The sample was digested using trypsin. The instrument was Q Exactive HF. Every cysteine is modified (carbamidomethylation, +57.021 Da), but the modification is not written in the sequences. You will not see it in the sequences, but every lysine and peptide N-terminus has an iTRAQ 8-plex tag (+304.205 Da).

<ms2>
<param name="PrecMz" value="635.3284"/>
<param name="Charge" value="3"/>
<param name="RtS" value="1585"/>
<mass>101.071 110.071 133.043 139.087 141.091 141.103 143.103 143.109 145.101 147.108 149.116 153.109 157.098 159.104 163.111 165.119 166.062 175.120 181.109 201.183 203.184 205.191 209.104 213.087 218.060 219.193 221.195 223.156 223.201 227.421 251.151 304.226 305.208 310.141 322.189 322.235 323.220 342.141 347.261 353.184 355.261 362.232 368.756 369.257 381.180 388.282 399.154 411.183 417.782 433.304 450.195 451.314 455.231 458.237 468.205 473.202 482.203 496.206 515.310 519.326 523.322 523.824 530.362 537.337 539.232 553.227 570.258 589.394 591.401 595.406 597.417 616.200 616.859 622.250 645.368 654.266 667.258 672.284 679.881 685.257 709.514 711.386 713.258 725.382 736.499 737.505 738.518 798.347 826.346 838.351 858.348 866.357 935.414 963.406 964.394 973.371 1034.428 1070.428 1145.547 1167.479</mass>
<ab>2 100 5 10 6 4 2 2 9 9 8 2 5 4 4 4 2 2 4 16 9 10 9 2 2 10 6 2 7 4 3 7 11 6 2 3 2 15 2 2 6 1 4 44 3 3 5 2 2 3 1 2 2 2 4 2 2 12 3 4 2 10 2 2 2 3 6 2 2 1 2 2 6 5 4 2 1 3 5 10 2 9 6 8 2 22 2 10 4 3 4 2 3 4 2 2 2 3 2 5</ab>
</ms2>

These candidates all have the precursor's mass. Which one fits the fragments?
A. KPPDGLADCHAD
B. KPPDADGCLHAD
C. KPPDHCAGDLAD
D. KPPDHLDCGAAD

The answer is KPPDADGCLHAD, option B.

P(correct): 99%
Peak assignments: imm. H (110.071), imm. C(cam) (133.043), internal HA-CO (181.109), internal HA (209.104), internal PD (213.087), internal GC (218.060), internal LH-CO (223.156), internal LH (251.151), internal PPD (310.141), internal LHA (322.189), y3 (342.141), b1++ (369.257), internal PPDA (381.180), internal PDAD (399.154), internal CLH (411.183), b2++ (417.782), y4 (455.231), internal GCLH (468.205), internal PPDAD (496.206), b4-NH3++ (515.310), b4++ (523.824), internal PPDADG (553.227), internal PDADGC (616.200), b6++ (616.859), b7++ (645.368), y6-H2O (654.266), y6 (672.284), a1 (709.514), b8++ (725.382), b1 (737.505), y8 (858.348), y9 (973.371), y10 (1070.428), y11 (1167.479)